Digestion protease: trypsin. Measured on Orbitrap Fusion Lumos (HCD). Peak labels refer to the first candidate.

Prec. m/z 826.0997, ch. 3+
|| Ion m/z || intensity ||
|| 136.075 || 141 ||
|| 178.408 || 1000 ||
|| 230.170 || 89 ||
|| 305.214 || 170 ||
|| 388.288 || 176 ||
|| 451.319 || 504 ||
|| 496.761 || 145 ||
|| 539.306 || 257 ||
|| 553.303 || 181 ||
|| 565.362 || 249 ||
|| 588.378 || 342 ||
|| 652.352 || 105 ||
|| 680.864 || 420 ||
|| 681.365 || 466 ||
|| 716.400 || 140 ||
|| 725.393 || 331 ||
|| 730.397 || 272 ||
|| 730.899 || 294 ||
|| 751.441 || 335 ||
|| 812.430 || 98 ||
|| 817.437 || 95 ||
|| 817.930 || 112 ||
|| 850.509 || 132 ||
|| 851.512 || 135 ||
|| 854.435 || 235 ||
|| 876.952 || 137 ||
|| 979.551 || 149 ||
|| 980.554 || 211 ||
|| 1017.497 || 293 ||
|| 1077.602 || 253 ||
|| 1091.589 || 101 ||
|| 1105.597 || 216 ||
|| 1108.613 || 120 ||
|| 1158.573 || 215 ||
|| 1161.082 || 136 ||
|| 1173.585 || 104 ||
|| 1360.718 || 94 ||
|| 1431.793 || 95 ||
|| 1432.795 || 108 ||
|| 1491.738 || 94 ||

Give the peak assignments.
136.075 → imm(Y)
305.214 → whole tag
451.319 → y1
496.761 → b5++
553.303 → b6++
565.362 → y2
652.352 → b8++
680.864 → b9++
681.365 → b9++ iso1
725.393 → y3
730.397 → b10++
730.899 → b10++ iso1
854.435 → y4
1017.497 → y5
1077.602 → a6
1105.597 → b6
1173.585 → y7
1360.718 → b9

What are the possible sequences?
(+304.21)-RLEEC(+57.02)LPTGVYEC(+57.02)NK(+304.21)
Chance of being right: 0.99

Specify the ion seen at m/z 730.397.
The identity of the m/z 730.397 peak is b10++: the first 10 residues (RLEECLPTGV), charge 2+.